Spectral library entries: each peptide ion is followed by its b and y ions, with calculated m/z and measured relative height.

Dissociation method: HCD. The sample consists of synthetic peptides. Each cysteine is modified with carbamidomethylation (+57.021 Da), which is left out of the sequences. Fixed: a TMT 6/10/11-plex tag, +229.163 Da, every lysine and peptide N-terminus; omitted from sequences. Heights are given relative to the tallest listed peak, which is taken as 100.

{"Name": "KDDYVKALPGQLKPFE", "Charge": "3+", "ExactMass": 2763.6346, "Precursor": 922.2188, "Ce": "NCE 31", "peakList": [[392.1816, 7, "y3"], [409.2446, 7, "b3^2"], [702.4550, 7, "b2"], [718.9395, 21, "b6^2"], [749.4395, 7, "y4"], [754.4580, 43, "b7^2"], [811.0001, 100, "b8^2"], [817.4820, 14, "b3"], [974.5872, 14, "y13^2"], [1144.6564, 36, "y8"]]}

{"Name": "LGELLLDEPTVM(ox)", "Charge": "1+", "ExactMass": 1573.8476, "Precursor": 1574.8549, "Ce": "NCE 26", "peakList": [[265.1216, 1, "y2"], [343.2543, 4, "b1"], [400.2757, 1, "b2"], [463.2221, 17, "y4"], [529.3184, 10, "b3"], [592.2647, 2, "y5"], [642.4024, 14, "b4"], [755.4865, 32, "b5"], [820.3757, 2, "y7"], [868.5705, 40, "b6"], [933.4598, 2, "y8"], [983.5975, 86, "b7"], [1046.5438, 1, "y9"], [1112.6400, 100, "b8"], [1209.6929, 4, "b9"], [1232.6079, 2, "y11"], [1310.7405, 7, "b10"], [1409.8090, 25, "b11"]]}

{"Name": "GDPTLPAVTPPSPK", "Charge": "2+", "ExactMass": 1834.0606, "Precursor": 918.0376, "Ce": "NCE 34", "peakList": [[287.1917, 4, "b1"], [376.2757, 6, "y1"], [402.2186, 100, "b2"], [473.3285, 48, "y2"], [499.2714, 2, "b3"], [560.3605, 9, "y3"], [561.8397, 1, "y9^2"], [600.3190, 16, "b4"], [657.4133, 10, "y4"], [713.4031, 38, "b5"], [754.4661, 68, "y5"], [810.4559, 2, "b6"], [855.5137, 13, "y6"], [881.4930, 7, "b7"], [954.5822, 2, "y7"], [980.5614, 9, "b8"], [1081.6091, 12, "b9"], [1122.6720, 13, "y9"], [1433.8566, 2, "y12"]]}

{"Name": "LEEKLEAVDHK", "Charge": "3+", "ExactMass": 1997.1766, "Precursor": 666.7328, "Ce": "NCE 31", "peakList": [[257.1710, 5, "y2^2"], [343.2543, 5, "b1"], [376.2757, 13, "y1"], [472.2969, 6, "b2"], [479.8023, 5, "b4^2"], [513.3347, 49, "y2"], [536.3444, 9, "b5^2"], [600.8657, 33, "b6^2"], [628.3616, 11, "y3"], [636.3842, 16, "b7^2"], [685.9184, 18, "b8^2"], [699.4294, 10, "y8^2"], [727.4300, 6, "y4"], [743.4319, 100, "b9^2"], [763.9507, 5, "y9^2"], [798.4671, 17, "y5"], [811.9614, 9, "b10^2"], [828.4720, 12, "y10^2"], [927.5097, 8, "y6"], [1485.8564, 4, "b9"]]}

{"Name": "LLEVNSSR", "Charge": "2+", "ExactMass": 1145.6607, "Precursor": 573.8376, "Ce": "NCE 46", "peakList": [[175.1190, 61, "y1"], [262.1510, 12, "y2"], [343.2543, 58, "b1"], [349.1830, 9, "y3"], [456.3383, 48, "b2"], [463.2259, 8, "y4"], [562.2944, 27, "y5"], [585.3809, 100, "b3"], [684.4493, 21, "b4"], [691.3369, 10, "y6"], [798.4922, 11, "b5"], [804.4210, 13, "y7"], [885.5243, 1, "b6"]]}

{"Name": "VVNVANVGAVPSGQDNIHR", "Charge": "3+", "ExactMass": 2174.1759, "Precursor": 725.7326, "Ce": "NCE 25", "peakList": [[175.1190, 3, "y1"], [312.1779, 2, "y2"], [428.3070, 2, "b2"], [512.2520, 49, "y9^2"], [539.3049, 4, "y4"], [542.3500, 5, "b3"], [561.7861, 7, "y10^2"], [625.8154, 2, "y12^2"], [641.4184, 11, "b4"], [654.3318, 1, "y5"], [675.3497, 1, "y13^2"], [712.4555, 14, "b5"], [782.3904, 1, "y6"], [826.4984, 25, "b6"], [839.4119, 3, "y7"], [925.5668, 6, "b7"], [926.4438, 4, "y8"], [982.5883, 4, "b8"], [1023.4966, 100, "y9"], [1053.6254, 18, "b9"], [1122.5651, 6, "y10"], [1152.6938, 14, "b10"], [1193.6022, 3, "y11"], [1250.6237, 8, "y12"]]}

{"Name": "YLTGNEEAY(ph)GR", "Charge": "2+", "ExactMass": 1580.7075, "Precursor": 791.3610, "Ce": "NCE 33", "peakList": [[175.1190, 34, "y1"], [232.1404, 14, "y2"], [393.2336, 100, "b1"], [475.1701, 10, "y3"], [506.3176, 68, "b2"], [546.2072, 51, "y4"], [607.3653, 35, "b3"], [664.3867, 12, "b4"], [675.2498, 18, "y5"], [778.4297, 22, "b5"], [804.2924, 9, "y6"], [907.4723, 27, "b6"], [918.3353, 7, "y7"], [975.3568, 30, "y8"], [1036.5149, 29, "b7"], [1076.4044, 39, "y9"], [1107.5520, 17, "b8"], [1189.4885, 32, "y10"], [1350.5817, 7, "b9"], [1407.6031, 15, "b10"]]}

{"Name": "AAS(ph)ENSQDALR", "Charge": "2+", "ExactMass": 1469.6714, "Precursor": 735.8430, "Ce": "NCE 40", "peakList": [[175.1190, 79, "y1"], [288.2030, 6, "y2"], [301.2073, 42, "b1"], [359.2401, 100, "y3"], [372.2444, 24, "b2"], [474.2671, 8, "y4"], [602.3256, 5, "y5"], [689.3577, 7, "y6"], [782.3283, 2, "b5"], [803.4006, 13, "y7"], [932.4432, 7, "y8"], [1112.4459, 1, "b8"]]}

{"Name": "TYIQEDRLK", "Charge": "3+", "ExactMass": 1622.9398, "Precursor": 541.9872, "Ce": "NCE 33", "peakList": [[323.2341, 73, "y3^2"], [331.2179, 9, "b1"], [376.2757, 36, "y1"], [380.7476, 100, "y4^2"], [445.2689, 2, "y5^2"], [489.3598, 27, "y2"], [494.2812, 25, "b2"], [509.2982, 3, "y6^2"], [565.8402, 6, "y7^2"], [568.3009, 21, "b7^2"], [607.3653, 29, "b3"], [624.8429, 4, "b8^2"], [645.4609, 3, "y3"], [647.3718, 14, "y8^2"], [735.4238, 94, "b4"], [864.4664, 23, "b5"], [979.4934, 16, "b6"]]}

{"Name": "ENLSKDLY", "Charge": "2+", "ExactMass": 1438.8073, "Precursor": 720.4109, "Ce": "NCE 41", "peakList": [[359.2128, 37, "b1"], [473.2557, 51, "b2"], [515.8185, 11, "b5^2"], [573.3320, 100, "b6^2"], [586.3398, 33, "b3"], [629.8740, 9, "b7^2"], [673.3718, 30, "b4"], [767.4501, 14, "y4"], [854.4821, 27, "y5"], [967.5662, 10, "y6"], [1081.6091, 15, "y7"]]}

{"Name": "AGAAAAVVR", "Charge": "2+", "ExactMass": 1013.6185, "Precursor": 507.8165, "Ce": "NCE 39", "peakList": [[175.1190, 100, "y1"], [274.1874, 4, "y2"], [301.2073, 13, "b1"], [358.2288, 7, "b2"], [429.2659, 10, "b3"], [500.3030, 22, "b4"], [515.3300, 4, "y5"], [571.3401, 32, "b5"], [586.3671, 3, "y6"], [642.3773, 79, "b6"], [657.4042, 3, "y7"], [714.4257, 23, "y8"], [741.4457, 36, "b7"], [840.5141, 12, "b8"]]}

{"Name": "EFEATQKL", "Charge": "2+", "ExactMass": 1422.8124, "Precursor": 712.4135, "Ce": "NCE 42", "peakList": [[359.2128, 100, "b1"], [489.3598, 37, "y2"], [506.2812, 31, "b2"], [617.4184, 23, "y3"], [635.3238, 76, "b3"], [646.8661, 11, "b7^2"], [706.3609, 54, "b4"], [718.4661, 23, "y4"], [807.4086, 32, "b5"], [918.5458, 11, "y6"], [935.4672, 20, "b6"], [1065.6141, 15, "y7"]]}

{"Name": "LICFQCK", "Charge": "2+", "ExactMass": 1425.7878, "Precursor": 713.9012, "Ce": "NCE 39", "peakList": [[343.2543, 100, "b1"], [376.2757, 25, "y1"], [456.3383, 46, "b2"], [486.2357, 1, "y5^2"], [536.3064, 37, "y2"], [616.3690, 30, "b3"], [664.3650, 23, "y3"], [763.4374, 14, "b4"], [811.4333, 21, "y4"], [891.4960, 14, "b5"], [971.4641, 32, "y5"], [1051.5266, 3, "b6"], [1084.5481, 21, "y6"]]}